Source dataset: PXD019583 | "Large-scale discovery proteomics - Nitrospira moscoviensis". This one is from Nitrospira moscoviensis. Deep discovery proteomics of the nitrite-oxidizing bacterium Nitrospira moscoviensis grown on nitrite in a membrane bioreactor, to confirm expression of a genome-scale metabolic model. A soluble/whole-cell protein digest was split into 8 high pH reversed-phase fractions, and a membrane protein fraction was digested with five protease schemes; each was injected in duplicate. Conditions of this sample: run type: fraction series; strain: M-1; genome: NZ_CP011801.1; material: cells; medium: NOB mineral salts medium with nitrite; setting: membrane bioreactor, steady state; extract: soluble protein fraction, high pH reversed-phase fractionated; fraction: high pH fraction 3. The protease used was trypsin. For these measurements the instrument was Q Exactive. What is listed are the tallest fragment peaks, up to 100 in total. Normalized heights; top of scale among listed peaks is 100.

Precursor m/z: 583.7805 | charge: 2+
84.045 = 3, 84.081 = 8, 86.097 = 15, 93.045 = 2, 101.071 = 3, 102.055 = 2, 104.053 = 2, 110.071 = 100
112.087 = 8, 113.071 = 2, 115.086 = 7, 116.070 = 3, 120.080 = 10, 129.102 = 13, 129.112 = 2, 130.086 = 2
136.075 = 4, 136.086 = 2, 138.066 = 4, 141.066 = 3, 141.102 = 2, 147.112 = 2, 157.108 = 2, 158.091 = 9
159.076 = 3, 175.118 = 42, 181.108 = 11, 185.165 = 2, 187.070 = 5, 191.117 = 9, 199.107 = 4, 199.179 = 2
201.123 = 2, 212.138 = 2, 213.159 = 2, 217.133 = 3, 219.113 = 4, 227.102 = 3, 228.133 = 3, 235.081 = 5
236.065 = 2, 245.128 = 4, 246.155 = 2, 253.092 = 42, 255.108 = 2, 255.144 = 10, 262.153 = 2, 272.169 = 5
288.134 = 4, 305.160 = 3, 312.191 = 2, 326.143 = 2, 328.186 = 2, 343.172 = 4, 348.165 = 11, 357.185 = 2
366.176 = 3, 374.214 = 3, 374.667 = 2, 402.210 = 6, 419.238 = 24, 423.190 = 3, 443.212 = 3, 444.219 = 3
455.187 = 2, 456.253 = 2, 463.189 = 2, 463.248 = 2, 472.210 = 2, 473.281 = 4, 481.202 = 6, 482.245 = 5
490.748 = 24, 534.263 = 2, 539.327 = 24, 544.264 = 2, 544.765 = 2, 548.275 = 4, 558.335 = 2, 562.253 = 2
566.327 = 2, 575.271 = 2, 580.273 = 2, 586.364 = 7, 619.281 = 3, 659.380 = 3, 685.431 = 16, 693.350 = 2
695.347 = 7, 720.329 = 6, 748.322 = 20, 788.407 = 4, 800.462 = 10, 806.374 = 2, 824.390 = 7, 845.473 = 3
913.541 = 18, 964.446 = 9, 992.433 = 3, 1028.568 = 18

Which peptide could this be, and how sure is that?
ADREFEPFR (99%)

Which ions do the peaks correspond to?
{"175.118": "y1", "419.238": "y3", "548.275": "y4", "695.347": "y5", "824.390": "y6", "490.748": "y7++", "187.070": "b2", "343.172": "b3", "472.210": "b4", "619.281": "b5", "748.322": "b6", "374.667": "b6++", "423.190": "b7++", "992.433": "b8", "157.108": "y1-H2O", "158.091": "y1-NH3", "305.160": "y2-NH3", "402.210": "y3-NH3", "806.374": "y6-H2O", "326.143": "b3-NH3", "455.187": "b4-NH3", "159.076": "a2", "444.219": "a4", "720.329": "a6", "964.446": "a8", "575.271": "precursor-NH3++", "84.045": "immonium E-H2O", "102.055": "immonium E", "112.087": "immonium R-NH3", "120.080": "immonium F", "129.112": "immonium R"}
Probable second peptide in the scan: HDLDVIVQAR/2 at m/z 583.32, with y2 246.155, b2 253.092, b3 366.176, y3 374.214, y4 473.281, b4 481.202, b5 580.273, y5 586.364, y6 685.431, b6 693.350, y7 800.462, y8 913.541, y9 1028.568